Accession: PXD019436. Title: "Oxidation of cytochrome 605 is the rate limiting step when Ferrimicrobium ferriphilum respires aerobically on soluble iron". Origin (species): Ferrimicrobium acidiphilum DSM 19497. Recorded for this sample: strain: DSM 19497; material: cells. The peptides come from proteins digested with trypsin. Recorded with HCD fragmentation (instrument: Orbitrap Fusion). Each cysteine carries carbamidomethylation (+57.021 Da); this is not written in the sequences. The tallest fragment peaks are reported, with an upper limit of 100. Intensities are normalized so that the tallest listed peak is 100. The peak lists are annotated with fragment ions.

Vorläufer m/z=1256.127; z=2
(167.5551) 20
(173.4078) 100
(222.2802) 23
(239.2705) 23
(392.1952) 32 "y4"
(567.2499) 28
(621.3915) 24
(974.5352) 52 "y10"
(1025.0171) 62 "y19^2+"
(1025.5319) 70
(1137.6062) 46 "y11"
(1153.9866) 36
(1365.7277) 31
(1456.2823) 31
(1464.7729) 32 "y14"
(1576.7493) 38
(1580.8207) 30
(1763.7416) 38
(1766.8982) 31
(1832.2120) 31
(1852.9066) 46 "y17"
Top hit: ELGYPVSWDVDLYGELLAVMGGK
P(correct): 0.90
Not ruled out: nothing close
Modified residues: none | Calculated monoisotopic mass: 2510.2403 Da | Bonds covered: 6 of 22 | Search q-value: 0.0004 | From protein: Phosphorylated carbohydrates phosphatase (FEAC_25140, A0A0D8FU21) | Position in protein: 32-54 | Precursor neutral mass: 2510.239 Da | Residues whose order the peaks leave open: E1-Y4, P5-V6, S7-D9, V10-L12, G14-V19, M20-K23